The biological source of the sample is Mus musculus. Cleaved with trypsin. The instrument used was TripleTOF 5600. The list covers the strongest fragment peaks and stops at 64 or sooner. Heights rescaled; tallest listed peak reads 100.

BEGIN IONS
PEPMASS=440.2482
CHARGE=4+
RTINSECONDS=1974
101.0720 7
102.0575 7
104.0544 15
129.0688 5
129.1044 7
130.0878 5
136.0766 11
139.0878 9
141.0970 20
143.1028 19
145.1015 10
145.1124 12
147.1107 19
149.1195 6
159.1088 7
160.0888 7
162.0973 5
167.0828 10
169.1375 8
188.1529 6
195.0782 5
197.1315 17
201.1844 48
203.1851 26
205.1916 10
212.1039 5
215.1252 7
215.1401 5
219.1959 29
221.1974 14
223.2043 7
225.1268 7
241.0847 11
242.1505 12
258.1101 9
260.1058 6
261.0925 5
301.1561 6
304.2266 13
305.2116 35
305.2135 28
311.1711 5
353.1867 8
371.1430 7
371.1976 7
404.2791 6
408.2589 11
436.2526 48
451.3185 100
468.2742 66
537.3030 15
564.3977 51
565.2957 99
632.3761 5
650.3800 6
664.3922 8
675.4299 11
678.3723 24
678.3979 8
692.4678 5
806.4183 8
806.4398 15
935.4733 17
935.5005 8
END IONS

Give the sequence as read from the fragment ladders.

Precursor (4+) at m/z 440.2482: neutral mass 1756.964 Da.

y series from the C-terminal end, starting value H2O + H+ (19.018):
y1 451.3185: +432.3007 = K(+304.21)
y2 564.3977: +113.0792 = L/I
y3 692.4678: +128.0701 = Q
Delta (MH+ - last y): 1065.50 = a stretch that the mass alone does not identify

b ladder as read from the N-terminus, with a proton (1.007) as the base:
b1 436.2526: +435.2453 = M with the terminal +304.21
b2 565.2957: +129.0431 = E
b3 678.3723: +113.0766 = L/I
b4 806.4398: +128.0675 = Q
b5 935.4733: +129.0335 = E

b 935.4733 plus y 692.4678 differs from the neutral mass plus two protons by 131.04 = M

We match the spectrum to [iTRAQ8plex]-MELQEMQLK[iTRAQ8plex], calculated mass 1756.968 Da. Telling L from I takes more than these masses.

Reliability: very high
Interpreted peaks: 451.3185 is y1; 564.3977 is y2; 692.4678 is y3; 436.2526 is b1; 565.2957 is b2; 678.3723 is b3; 806.4398 is b4; 935.4733 is b5; 675.4299 is y3-NH3; 935.5005 is y5-NH3; 408.2589 is a1; 537.3030 is a2; 650.3800 is a3; 242.1505 is LQ internal; 258.1101 is QE internal; 260.1058 is MQ internal; 261.0925 is EM internal; 101.0720 is immonium Q; 104.0544 is immonium M; 305.2116 is cleaved tag